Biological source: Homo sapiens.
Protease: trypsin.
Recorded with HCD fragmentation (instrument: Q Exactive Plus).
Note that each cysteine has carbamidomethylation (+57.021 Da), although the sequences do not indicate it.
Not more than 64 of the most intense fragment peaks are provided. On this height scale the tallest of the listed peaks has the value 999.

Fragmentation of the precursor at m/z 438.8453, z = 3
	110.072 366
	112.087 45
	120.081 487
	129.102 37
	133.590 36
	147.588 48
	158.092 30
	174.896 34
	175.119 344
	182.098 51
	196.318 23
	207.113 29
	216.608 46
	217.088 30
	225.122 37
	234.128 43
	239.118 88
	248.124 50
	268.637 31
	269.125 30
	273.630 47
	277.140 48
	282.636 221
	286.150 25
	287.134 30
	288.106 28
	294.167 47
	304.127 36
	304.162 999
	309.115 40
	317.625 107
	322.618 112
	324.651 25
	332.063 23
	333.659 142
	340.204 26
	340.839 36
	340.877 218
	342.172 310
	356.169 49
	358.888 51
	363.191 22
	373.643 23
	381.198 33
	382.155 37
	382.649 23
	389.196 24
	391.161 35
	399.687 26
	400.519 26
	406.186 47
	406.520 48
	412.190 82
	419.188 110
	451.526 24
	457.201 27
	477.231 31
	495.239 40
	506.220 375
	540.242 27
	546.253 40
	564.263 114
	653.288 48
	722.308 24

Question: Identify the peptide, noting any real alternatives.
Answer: HRSNS[Phospho]FSDER - 85%; HRS[Phospho]NSFSDER - 15%

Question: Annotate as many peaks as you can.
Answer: 304.162 y2 | 120.081 imm. F | 506.220 y4 | 110.072 imm. H | 175.119 y1 | 282.636 b5-H3PO4++ | 564.263 b5-H3PO4 | 322.618 b5-H2O++ | 419.188 y3 | 239.118 b4-H2O++ | 182.098 b3-H2O++ | 248.124 b4++ | 356.169 b6-H3PO4++ | 277.140 b2-NH3 | 406.520 precursor-H3PO4+++ M+1 | 147.588 b2++ | 653.288 y5 | 294.167 b2 | 406.186 precursor-H3PO4+++ | 112.087 imm. R-NH3 | 495.239 b4 | 381.198 b3 | 477.231 b4-H2O | 287.134 y2-NH3 | 158.092 y1-NH3 | 457.201 b8-H3PO4++ | 540.242 y9-H3PO4++ | 399.687 b7-H3PO4++ | 286.150 y2-H2O | 722.308 y6-H3PO4 | 363.191 b3-H2O

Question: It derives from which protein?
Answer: Neuroblast differentiation-associated protein AHNAK (AHNAK, Q09666), residues 5778 to 5787.

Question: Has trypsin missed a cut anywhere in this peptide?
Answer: The enzyme failed to cut after R2, giving a count of 1.

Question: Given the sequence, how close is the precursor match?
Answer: m/z calculated: 438.8456. Resulting error: -0.7 ppm.